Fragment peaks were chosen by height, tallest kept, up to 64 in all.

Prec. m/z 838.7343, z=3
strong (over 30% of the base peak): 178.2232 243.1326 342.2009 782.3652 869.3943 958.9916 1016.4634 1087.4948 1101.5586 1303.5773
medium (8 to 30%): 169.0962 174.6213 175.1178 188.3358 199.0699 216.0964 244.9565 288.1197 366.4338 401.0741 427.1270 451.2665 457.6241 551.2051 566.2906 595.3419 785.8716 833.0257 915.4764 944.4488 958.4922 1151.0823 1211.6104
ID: LEVLASESDPAVSEAFSSEDYLR
Certainty: 99%
Close rivals: -
Mods: none
Bond coverage: 11 of 22
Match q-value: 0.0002
Source protein: ATPases involved in chromosome partitioning (MSMEI_0949, I7G4I1)
Position in protein: 259-281
Observed mass: 2513.181 Da
Ions assigned: {"175.12": "y1", "451.27": "y3", "566.29": "y4", "782.37": "y6", "869.39": "y7", "1016.46": "y8", "1087.49": "y9", "1303.58": "y11", "785.87": "y14++", "243.13": "b2", "342.20": "b3", "944.45": "b9", "1211.61": "b12", "595.34": "b6-H2O", "169.10": "int. PA", "288.12": "int. ASE"}

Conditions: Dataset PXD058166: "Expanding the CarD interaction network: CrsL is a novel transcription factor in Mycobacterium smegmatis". Source species: Mycolicibacterium smegmatis. The sample: material: cells; genotype: CarD-FLAG; treatment: anhydrotetracycline induction; dose: 1 ng/mL anhydrotetracycline; time: stationary phase (24 h); medium: Middlebrook 7H9 with 0.2% glycerol and 0.05% Tween 80; extract: anti-FLAG immunoprecipitation eluate. The digesting enzyme was trypsin. Spectra from Orbitrap Fusion Lumos, fragmentation method HCD.